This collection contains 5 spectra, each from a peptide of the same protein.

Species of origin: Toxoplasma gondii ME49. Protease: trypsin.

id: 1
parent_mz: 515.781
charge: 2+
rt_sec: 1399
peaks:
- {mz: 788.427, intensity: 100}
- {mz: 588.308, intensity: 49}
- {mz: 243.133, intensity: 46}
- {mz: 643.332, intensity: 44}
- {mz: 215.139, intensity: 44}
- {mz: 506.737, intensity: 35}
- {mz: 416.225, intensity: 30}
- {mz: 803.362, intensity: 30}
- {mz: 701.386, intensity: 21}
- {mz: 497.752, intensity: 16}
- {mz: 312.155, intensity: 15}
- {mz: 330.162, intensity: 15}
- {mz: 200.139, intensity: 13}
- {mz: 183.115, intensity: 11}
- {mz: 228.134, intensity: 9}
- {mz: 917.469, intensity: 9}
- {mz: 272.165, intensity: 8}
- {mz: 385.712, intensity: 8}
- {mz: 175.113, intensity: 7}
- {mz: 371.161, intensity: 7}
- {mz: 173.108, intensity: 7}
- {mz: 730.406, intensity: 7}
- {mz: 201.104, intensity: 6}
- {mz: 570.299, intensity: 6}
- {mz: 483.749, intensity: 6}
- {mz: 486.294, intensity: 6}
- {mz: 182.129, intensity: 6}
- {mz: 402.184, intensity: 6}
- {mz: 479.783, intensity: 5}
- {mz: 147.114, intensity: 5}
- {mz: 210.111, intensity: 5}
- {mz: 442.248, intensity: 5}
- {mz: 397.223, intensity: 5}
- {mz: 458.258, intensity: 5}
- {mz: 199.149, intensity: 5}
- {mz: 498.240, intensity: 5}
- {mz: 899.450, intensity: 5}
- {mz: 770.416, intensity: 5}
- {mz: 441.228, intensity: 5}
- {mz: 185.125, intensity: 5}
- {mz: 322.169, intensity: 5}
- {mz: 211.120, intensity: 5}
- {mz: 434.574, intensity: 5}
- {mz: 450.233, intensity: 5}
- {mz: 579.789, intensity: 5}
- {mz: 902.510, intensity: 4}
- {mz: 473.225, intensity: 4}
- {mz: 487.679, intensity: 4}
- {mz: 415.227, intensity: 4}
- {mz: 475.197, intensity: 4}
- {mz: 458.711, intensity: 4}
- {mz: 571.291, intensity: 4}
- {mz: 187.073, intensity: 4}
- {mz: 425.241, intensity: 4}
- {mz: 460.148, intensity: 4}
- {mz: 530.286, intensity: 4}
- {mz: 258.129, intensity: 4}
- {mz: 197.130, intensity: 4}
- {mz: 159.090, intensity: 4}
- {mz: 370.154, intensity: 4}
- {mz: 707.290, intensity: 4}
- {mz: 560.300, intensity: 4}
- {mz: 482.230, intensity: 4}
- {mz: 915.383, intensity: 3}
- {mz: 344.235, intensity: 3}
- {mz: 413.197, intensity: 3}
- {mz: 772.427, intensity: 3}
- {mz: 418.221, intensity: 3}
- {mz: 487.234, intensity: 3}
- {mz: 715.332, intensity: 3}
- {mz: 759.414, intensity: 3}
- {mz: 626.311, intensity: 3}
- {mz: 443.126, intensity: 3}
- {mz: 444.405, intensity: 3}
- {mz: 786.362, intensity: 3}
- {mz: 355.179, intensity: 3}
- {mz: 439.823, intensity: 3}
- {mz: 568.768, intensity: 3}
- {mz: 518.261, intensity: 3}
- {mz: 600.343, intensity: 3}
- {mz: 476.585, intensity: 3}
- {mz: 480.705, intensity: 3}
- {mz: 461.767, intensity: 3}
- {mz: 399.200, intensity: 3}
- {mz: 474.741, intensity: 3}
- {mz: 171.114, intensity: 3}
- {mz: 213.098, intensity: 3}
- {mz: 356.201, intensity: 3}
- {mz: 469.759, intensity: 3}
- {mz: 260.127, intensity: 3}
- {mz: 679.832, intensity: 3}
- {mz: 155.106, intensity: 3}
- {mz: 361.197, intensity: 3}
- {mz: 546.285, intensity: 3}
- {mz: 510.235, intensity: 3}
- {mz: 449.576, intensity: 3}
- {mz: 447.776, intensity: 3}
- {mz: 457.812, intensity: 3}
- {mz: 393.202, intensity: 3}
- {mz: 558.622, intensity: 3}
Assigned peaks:
416.225 → y4
588.308 → y6
701.386 → y7
788.427 → y8
917.469 → y9
243.133 → b2
330.162 → b3
399.200 → y4-NH3
570.299 → y6-H2O
571.291 → y6-NH3
770.416 → y8-H2O
385.712 → y8-H2O²⁺
899.450 → y9-H2O
450.233 → y9-H2O²⁺
312.155 → b3-H2O
425.241 → b4-H2O
215.139 → a2
ID: LESLATPGSR
Estimated confidence: 99%

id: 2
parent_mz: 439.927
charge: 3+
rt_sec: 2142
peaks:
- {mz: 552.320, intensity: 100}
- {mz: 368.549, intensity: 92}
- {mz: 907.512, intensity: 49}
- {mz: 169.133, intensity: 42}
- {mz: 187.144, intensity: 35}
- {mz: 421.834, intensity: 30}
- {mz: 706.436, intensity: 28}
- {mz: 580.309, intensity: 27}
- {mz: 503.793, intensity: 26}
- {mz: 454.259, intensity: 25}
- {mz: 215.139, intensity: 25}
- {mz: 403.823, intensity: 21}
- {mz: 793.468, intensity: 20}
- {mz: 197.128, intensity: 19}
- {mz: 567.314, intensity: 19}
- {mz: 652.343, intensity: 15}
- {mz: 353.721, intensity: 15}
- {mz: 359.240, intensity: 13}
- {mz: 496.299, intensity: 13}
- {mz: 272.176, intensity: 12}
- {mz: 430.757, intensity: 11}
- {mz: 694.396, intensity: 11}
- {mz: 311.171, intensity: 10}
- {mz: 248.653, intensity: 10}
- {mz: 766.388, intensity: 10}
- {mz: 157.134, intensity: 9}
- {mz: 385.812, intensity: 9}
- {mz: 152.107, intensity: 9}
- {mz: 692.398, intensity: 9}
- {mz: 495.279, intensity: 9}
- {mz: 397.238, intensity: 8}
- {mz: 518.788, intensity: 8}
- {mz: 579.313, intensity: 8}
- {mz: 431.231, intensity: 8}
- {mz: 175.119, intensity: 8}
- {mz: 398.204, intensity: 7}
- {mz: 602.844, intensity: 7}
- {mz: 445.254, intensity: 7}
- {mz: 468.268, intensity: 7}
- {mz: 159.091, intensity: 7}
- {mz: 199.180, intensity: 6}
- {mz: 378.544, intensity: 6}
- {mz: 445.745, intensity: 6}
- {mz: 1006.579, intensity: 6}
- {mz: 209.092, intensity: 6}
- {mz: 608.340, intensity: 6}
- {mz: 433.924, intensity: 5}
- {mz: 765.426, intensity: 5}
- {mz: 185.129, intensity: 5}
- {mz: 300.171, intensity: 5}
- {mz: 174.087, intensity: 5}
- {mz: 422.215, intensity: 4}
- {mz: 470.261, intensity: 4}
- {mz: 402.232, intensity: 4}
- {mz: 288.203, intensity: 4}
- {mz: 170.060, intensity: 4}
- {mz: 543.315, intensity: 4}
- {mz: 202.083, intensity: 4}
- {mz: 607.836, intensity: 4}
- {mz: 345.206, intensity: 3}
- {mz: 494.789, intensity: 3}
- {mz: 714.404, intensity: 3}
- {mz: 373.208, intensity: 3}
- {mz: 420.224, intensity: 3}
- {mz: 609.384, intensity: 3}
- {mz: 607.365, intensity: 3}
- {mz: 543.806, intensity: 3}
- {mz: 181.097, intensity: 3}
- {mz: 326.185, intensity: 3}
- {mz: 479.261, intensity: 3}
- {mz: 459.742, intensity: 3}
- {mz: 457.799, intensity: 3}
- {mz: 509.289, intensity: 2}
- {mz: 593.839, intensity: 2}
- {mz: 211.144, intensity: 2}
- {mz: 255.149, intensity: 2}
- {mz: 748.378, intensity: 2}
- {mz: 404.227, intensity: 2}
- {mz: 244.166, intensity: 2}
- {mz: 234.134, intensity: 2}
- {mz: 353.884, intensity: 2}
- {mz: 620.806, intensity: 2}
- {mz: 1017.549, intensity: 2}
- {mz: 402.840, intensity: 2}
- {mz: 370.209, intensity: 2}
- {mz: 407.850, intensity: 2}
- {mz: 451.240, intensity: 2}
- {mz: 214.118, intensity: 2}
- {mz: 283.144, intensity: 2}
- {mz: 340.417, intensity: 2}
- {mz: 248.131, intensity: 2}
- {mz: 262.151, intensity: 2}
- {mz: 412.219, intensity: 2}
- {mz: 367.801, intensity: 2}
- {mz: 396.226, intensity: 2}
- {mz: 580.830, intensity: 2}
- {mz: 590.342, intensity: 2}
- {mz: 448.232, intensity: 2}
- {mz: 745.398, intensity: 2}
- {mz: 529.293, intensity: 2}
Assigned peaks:
175.119 → y1
288.203 → y2
359.240 → y3
496.299 → y4
248.653 → y4²⁺
609.384 → y5
706.436 → y6
353.721 → y6²⁺
793.468 → y7
397.238 → y7²⁺
907.512 → y8
454.259 → y8²⁺
1006.579 → y9
503.793 → y9²⁺
552.320 → y10²⁺
368.549 → y10³⁺
602.844 → y11²⁺
402.232 → y11³⁺
215.139 → b2
345.206 → y6-NH3²⁺
445.254 → y8-H2O²⁺
445.745 → y8-NH3²⁺
494.789 → y9-H2O²⁺
495.279 → y9-NH3²⁺
543.315 → y10-H2O²⁺
543.806 → y10-NH3²⁺
593.839 → y11-H2O²⁺
197.128 → b2-H2O
187.144 → a2
433.924 → precursor-H2O³⁺
157.134 → AL-CO internal
174.087 → NS-CO internal
185.129 → AL internal
202.083 → NS internal
211.144 → PL internal
214.118 → VN internal
311.171 → PVN internal
398.204 → PVNS internal
412.219 → TPVN internal
608.340 → PVNSPL internal
ID: LTPVNSPLHALR
Estimated confidence: 99%

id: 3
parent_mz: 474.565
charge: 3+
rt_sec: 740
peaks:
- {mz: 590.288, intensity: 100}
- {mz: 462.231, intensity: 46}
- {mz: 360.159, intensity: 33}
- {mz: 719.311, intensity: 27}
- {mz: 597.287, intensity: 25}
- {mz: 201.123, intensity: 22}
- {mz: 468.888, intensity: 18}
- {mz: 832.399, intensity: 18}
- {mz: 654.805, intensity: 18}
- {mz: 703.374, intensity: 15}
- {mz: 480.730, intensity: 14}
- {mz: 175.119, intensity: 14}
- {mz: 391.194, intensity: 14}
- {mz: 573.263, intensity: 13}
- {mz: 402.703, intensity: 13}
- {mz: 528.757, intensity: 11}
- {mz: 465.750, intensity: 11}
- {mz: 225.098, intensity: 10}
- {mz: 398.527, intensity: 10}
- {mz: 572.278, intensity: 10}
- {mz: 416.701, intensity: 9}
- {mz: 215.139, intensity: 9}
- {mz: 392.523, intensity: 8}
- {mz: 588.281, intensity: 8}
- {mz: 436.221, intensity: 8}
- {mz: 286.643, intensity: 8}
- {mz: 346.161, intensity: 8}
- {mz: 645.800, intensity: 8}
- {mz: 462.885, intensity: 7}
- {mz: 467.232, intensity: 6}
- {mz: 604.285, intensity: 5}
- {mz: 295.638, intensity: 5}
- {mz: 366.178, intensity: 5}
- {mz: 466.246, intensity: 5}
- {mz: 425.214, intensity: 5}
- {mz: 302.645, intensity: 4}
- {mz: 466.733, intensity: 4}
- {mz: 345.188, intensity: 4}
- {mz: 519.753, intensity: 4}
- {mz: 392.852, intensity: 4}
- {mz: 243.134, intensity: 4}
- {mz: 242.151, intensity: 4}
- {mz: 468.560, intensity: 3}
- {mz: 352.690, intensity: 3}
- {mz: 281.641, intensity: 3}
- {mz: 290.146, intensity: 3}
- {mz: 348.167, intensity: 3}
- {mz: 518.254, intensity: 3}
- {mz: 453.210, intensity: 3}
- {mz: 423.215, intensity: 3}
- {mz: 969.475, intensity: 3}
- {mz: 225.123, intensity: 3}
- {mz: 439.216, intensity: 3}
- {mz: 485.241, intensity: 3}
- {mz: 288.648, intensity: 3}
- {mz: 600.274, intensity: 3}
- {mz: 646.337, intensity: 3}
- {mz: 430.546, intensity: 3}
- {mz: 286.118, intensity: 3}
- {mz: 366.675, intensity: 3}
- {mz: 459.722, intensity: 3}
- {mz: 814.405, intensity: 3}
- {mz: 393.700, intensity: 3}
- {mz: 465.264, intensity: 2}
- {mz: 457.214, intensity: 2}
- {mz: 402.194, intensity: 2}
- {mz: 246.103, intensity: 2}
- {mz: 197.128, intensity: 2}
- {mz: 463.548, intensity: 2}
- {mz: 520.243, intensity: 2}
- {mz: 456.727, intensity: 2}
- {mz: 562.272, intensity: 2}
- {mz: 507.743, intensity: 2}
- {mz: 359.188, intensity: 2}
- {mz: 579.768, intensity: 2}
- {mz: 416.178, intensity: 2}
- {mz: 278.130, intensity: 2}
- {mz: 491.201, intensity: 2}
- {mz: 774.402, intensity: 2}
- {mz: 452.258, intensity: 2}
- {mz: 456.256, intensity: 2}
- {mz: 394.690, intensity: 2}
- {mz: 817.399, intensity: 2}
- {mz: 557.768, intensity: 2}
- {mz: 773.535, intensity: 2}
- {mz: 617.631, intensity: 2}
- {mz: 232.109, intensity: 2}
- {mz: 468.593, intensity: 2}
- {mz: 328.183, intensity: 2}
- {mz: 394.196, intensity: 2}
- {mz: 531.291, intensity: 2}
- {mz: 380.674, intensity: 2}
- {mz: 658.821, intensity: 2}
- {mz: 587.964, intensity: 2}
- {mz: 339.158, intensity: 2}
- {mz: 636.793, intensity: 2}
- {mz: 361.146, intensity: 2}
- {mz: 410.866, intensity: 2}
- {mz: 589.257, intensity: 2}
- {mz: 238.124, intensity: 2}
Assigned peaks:
175.119 → y1
290.146 → y2
391.194 → y3
462.231 → y4
590.288 → y5
703.374 → y6
969.475 → y8
485.241 → y8²⁺
528.757 → y9²⁺
597.287 → y10²⁺
398.527 → y10³⁺
436.221 → y11³⁺
366.178 → b3
453.210 → b4
295.638 → b5²⁺
719.311 → b6
360.159 → b6²⁺
832.399 → b7
416.701 → b7²⁺
480.730 → b8²⁺
572.278 → y5-H2O
573.263 → y5-NH3
286.643 → y5-H2O²⁺
814.405 → y7-H2O
519.753 → y9-H2O²⁺
520.243 → y9-NH3²⁺
588.281 → y10-H2O²⁺
348.167 → b3-H2O
557.768 → b10-H2O²⁺
201.123 → a2
425.214 → a4
468.560 → precursor-H2O³⁺
468.888 → precursor-NH3³⁺
215.139 → EI-CO internal
225.098 → HS internal
225.123 → EI-H2O internal
242.151 → IQ internal
243.134 → EI internal
416.178 → QATD internal
491.201 → HSHE internal
ID: DLHSHEIQATDR
Estimated confidence: 99%

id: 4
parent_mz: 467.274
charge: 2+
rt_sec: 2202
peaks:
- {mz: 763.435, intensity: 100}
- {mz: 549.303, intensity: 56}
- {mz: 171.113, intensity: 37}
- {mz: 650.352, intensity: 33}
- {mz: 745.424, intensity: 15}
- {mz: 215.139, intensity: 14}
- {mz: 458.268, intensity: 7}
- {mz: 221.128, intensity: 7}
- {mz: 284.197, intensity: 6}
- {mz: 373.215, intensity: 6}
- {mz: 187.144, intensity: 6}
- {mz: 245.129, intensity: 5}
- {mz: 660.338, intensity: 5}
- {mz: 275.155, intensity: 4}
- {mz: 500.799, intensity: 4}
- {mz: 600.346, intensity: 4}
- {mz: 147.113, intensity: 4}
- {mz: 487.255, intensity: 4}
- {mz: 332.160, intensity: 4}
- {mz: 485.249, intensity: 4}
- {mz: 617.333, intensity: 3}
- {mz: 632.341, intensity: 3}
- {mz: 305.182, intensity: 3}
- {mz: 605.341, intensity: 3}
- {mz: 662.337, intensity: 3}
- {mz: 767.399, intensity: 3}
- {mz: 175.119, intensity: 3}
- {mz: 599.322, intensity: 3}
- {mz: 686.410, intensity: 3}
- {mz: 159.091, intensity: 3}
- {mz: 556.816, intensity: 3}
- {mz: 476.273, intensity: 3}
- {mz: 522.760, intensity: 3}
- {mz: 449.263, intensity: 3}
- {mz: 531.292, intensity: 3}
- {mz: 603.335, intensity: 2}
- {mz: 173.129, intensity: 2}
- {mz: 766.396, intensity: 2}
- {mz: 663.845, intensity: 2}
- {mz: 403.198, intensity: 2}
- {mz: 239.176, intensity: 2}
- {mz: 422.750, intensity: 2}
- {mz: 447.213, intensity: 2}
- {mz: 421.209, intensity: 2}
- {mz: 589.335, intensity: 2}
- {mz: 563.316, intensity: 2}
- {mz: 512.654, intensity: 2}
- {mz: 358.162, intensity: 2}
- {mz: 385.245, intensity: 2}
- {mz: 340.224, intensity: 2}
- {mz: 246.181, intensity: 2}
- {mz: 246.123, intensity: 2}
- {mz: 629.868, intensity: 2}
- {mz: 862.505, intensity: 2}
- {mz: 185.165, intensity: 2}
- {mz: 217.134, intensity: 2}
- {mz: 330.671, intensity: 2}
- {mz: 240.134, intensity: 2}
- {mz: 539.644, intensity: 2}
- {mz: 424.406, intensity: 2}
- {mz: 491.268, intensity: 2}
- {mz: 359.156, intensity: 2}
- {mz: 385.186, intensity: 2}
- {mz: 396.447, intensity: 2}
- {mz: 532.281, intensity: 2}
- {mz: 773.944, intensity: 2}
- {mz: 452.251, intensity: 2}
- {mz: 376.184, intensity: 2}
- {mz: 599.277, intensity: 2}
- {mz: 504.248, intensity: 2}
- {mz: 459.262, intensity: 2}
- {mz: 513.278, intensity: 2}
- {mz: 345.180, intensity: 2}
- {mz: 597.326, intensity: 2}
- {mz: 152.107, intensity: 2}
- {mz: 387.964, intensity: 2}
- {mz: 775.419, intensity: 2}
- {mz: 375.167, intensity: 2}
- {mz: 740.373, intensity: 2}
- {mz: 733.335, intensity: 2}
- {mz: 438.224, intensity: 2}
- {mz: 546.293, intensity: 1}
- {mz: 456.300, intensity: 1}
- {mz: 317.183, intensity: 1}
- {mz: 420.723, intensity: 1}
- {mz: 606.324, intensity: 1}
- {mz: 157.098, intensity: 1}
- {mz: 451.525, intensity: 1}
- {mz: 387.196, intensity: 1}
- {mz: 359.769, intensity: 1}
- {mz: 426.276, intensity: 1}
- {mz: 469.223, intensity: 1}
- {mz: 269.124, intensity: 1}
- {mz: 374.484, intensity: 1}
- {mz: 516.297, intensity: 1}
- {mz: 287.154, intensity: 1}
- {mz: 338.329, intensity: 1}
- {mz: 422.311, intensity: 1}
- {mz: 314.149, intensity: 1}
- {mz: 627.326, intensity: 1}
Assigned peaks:
147.113 → y1
305.182 → y3
452.251 → y4
549.303 → y5
275.155 → y5²⁺
650.352 → y6
763.435 → y7
862.505 → y8
171.113 → b2
284.197 → b3
385.245 → b4
531.292 → y5-H2O
532.281 → y5-NH3
632.341 → y6-H2O
745.424 → y7-H2O
373.215 → y7-H2O²⁺
422.750 → y8-H2O²⁺
458.268 → precursor-H2O²⁺
187.144 → LT-CO internal
215.139 → LT internal
217.134 → PF-CO internal
245.129 → PF internal
314.149 → PFS-H2O internal
332.160 → PFS internal
403.198 → PFSA internal
459.262 → LTPF internal
ID: AVLTPFSAK
Estimated confidence: 99%

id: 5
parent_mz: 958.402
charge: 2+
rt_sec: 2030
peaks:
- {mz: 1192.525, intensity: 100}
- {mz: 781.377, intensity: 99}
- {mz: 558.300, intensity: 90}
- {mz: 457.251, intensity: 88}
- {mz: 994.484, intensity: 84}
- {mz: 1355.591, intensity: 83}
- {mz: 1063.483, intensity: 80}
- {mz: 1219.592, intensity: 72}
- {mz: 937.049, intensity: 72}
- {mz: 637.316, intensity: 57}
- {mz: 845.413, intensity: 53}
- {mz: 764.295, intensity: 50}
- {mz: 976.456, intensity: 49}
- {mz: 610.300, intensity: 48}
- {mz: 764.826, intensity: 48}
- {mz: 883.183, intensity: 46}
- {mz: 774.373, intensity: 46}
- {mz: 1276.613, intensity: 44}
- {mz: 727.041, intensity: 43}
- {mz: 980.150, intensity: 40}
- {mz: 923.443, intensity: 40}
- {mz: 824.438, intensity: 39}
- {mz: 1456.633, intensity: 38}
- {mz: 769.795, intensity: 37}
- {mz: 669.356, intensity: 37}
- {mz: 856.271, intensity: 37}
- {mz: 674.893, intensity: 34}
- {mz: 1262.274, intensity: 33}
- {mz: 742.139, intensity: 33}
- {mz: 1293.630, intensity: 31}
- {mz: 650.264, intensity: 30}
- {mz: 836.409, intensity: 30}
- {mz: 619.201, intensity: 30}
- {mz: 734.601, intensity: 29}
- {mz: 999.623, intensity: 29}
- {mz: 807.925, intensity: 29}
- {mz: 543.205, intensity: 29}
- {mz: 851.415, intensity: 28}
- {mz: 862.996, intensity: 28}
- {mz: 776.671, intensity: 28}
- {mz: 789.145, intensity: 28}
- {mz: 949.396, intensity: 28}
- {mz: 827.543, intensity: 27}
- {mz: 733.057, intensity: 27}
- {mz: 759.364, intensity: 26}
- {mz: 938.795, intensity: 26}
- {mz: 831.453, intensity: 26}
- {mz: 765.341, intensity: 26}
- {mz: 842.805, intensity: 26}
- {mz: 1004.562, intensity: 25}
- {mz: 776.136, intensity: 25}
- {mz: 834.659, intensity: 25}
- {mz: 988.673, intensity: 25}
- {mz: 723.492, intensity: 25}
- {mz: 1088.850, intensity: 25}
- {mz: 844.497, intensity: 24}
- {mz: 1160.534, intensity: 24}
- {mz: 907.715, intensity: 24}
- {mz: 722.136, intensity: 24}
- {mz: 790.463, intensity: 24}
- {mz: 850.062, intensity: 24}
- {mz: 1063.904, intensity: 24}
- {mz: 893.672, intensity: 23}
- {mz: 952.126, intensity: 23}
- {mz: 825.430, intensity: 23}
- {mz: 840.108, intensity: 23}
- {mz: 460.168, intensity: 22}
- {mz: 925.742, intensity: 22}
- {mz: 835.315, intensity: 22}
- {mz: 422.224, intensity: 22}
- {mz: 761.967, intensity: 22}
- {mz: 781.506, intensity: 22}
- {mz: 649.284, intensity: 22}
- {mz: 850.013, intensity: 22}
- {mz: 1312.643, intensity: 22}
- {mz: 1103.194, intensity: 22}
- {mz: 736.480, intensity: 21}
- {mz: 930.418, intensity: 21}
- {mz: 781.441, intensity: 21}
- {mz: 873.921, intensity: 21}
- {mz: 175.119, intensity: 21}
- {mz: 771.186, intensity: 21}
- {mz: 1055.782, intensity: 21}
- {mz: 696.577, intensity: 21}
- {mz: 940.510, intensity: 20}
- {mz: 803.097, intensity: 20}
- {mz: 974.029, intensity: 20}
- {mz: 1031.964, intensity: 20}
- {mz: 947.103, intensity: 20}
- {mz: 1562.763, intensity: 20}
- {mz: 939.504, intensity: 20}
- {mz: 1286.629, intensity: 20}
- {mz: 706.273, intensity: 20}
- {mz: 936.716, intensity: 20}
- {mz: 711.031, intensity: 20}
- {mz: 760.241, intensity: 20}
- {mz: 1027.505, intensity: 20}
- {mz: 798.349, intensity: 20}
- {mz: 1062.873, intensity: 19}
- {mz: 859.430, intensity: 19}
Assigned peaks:
175.119 → y1
457.251 → y4
558.300 → y5
774.373 → y7
845.413 → y8
976.456 → y9
1063.483 → y10
1192.525 → y11
1355.591 → y12
1456.633 → y13
460.168 → b5
543.205 → b6-H2O
706.273 → b7-H2O
835.315 → b8-H2O
949.396 → precursor-H2O²⁺
ID: GGTDETYESMATDTPGQR
Estimated confidence: 99%

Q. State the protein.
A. AP2 domain transcription factor AP2VIIb-3 (AP2VIIB3, S8GBD9).